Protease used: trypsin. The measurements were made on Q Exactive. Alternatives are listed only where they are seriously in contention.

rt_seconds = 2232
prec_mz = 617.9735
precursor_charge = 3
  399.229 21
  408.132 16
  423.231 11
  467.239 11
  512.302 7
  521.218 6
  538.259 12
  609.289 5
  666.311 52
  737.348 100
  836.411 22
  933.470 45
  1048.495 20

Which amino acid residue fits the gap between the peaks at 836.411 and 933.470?
The step is 97.059; proline (P) has residue mass 97.053 and matches it.

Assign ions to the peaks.
399.23 b4 | 423.23 y3 | 467.24 y9^2 | 512.30 b5 | 521.22 y4-NH3 | 538.26 y4 | 609.29 y5 | 666.31 y6 | 737.35 y7 | 836.41 y8 | 933.47 y9 | 1048.50 y10

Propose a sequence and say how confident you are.
GIEVIYEDPVAGADFEK
Chance of being right: 99%

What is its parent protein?
Monodehydroascorbate reductase, chloroplastic/mitochondrial (MDAR5, P92947), residues 143 to 159; the same sequence is also encoded elsewhere (other genes: 3).